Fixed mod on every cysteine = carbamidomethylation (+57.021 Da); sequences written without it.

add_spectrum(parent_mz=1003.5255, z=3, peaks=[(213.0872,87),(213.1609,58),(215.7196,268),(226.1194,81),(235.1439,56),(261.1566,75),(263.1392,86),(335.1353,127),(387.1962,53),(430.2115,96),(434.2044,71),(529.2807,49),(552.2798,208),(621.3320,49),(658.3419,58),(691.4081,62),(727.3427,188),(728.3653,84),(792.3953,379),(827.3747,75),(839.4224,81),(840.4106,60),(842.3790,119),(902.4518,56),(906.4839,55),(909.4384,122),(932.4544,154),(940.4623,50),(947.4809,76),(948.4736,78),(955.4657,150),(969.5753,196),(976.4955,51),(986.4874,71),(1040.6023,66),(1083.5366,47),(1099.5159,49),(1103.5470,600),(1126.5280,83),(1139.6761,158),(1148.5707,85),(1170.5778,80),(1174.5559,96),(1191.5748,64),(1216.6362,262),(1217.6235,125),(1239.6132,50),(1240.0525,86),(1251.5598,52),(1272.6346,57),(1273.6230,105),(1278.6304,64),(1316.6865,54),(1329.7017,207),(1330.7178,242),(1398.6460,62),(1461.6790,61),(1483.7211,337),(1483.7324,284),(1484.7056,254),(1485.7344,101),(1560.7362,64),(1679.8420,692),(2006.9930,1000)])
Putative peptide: HIADLAGNPDVILPVPAFNVIN[Deamidated]GGSHAGNK
How sure: fairly confident, 90%
Mods: deamidation on N22
Monoisotopic mass: 3007.5516 Da
Intensity explained: 38%
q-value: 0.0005
Precursor neutral mass: 3007.555 Da
Marked peaks: y2 at 261.1566 | PAFN internal at 430.2115 | PAFNV internal at 529.2807 | b11++ at 552.2798 | b6 at 621.3320 | y8 at 727.3427 | b8 at 792.3953 | y9 at 842.3790 | y10 at 955.4657 | b10-H2O at 986.4874 | b11 at 1103.5470 | b12 at 1216.6362 | b13 at 1329.7017 | y15 at 1483.7324 | y17 at 1679.8420

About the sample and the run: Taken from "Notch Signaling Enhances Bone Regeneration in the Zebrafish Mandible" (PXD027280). Taxon: Danio rerio. Sample details: material: regenerating mandible tissue. The digesting enzyme was trypsin. Spectra were acquired on Q Exactive HF. Fragment peaks have been charge-reduced to 1+ wherever their charge could be determined.